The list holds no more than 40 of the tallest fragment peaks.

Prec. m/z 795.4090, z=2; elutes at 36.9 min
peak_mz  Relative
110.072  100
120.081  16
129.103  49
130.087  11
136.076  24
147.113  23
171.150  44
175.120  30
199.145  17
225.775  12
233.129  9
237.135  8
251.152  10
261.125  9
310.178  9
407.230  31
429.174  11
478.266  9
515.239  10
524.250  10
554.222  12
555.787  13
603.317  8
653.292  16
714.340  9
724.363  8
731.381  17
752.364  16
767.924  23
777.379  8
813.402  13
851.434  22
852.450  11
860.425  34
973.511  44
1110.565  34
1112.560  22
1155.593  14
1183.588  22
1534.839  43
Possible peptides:
1) RGWDAQVLGEAPYK (99%)
Calculated mass: 1588.7998 Da
Error: +2.3 ppm
Intensity explained: 30%
Backbone bonds with an ion: 7 of 13
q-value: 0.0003
Protein: phosphoglycerate mutase (2,3-diphosphoglycerate-independent) (LOC123071196, A0A9R1JVQ3)
Organism: Triticum aestivum
Observed mass: 1588.803 Da
Ion assignments: 129.10 [y1-18]; 407.23 [y3]; 136.08 [immonium Y]; 147.11 [y1]; 1183.59 [b11]; 1112.56 [b10]; 1155.59 [a11]; 813.40 [b7]; 130.09 [y1-17]; 515.24 [b4]; 310.18 [y2]; 478.27 [y4]; 714.34 [b6]

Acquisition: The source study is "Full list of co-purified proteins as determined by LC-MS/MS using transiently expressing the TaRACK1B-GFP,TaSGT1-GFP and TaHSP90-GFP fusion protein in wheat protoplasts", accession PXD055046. organism=Triticum aestivum. The digest was prepared with trypsin. The spectra were recorded with HCD fragmentation.